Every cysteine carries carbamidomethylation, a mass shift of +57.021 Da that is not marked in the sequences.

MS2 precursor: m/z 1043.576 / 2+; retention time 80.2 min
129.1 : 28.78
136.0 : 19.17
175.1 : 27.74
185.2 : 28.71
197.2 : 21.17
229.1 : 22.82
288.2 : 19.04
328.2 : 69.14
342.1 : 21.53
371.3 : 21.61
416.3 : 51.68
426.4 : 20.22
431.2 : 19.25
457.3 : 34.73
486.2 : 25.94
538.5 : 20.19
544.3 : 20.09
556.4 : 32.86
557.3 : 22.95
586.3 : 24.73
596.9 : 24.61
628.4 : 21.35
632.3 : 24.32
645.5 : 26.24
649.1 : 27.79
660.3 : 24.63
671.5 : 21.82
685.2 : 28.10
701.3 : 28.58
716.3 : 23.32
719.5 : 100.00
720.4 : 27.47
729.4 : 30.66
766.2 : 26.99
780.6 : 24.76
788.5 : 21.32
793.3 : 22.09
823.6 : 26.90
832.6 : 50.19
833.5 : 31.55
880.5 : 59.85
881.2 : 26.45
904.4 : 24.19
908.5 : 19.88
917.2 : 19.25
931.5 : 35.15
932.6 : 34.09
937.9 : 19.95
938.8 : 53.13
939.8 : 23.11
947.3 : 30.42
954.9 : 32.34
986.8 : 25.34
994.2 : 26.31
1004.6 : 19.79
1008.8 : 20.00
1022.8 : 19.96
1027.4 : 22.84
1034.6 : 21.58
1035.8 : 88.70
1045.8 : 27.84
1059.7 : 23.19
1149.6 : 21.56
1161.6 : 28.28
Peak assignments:
719.5: y6
328.2: b3
416.3: y3
832.6: y7
931.5: y8
556.4: b5
833.5: y7 13C
185.2: a2
175.1: y1
720.4: y6 13C
766.2: y13++
823.6: y14++
994.2: y17++
780.6: b7-H2O
632.3: y5
1059.7: y9
1034.6: prec-H2O++
908.5: b8-H2O
288.2: y2
Assignment: VLDLDLEKTQVLSTDQLR - 0.99
Mods: none | Formula: C90H156N24O32 | Monoisotopic mass: 2085.1317 Da | Bond coverage: 12 of 17 | Order not fixed by the main ion series: L2-D3, L6-T9, T14-D15

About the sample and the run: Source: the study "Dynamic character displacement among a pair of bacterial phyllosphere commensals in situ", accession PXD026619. Species listed for the study: Rhizobium sp. Leaf68 and Sphingomonas sp. Leaf257. Protease: trypsin. Fragmentation was carried out by HCD, with Orbitrap Fusion as the instrument. The fragment scans are low resolution (about ±0.5 m/z).